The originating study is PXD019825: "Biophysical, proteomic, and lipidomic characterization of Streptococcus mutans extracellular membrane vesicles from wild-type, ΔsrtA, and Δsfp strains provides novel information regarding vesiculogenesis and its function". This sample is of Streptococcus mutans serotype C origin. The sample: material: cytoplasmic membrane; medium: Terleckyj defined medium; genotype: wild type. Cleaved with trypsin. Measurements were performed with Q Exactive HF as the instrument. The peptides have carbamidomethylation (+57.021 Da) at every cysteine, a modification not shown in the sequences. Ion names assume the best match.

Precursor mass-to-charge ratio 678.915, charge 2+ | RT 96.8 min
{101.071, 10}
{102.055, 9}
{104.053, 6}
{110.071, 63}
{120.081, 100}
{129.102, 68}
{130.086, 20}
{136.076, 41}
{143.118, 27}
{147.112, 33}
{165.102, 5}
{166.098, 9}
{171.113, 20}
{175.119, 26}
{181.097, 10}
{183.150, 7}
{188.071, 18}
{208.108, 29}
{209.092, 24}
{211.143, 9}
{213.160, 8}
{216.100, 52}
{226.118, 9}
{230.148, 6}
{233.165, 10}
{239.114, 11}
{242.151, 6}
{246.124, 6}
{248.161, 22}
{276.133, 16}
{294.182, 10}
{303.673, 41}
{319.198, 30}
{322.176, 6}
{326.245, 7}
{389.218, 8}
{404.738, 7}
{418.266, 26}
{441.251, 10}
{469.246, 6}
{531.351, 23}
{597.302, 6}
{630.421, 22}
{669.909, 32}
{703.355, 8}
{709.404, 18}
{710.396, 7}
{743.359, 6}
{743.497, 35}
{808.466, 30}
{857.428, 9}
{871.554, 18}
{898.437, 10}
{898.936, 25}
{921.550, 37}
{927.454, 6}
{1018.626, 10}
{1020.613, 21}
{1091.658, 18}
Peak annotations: y1 +K 147.112 | y2 +T 248.161 | y3 +A 319.198 | y4 +V 418.266 | y5 +L 531.351 | y6 +V 630.421 | y7 +I 743.497 | y8 +Q 871.554 | y9 +F 1018.626 | b2 +QP 226.118 | y1-H2O 129.102 | y1-NH3 130.086 | y2-H2O 230.148 | b2-H2O 208.108 | b2-NH3 209.092 | b3-NH3 322.176 | b4-NH3 469.246 | b5-NH3 597.302 | b6-H2O 709.404 | b6-NH3 710.396 | b7-H2O 808.466 | b8-H2O 921.550 | b9-H2O 1020.613 | b10-H2O 1091.658 | a1 101.071 | precursor-H2O++ 669.909 | int VA-CO 143.118 | int VA 171.113 | int PI-CO 183.150 | int PI 211.143 | int IV 213.160 | int QI 242.151 | int FQ 276.133 | int IVL 326.245 | int IFQ 389.218 | F immonium 120.081
Ranked matches:
1) QPIFQIVLVATK, probability 99%
PTMs: none
Formula: C65H109N15O16
Monoisotopic mass: 1355.8177 Da
Intensity explained: 66%
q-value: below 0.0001
Source protein: Cof-type HAD-IIB family hydrolase (IGS65_009300, A0AAX1K2T0)
Species: Streptococcus mutans
Order not shown by the fragments: Q1-P2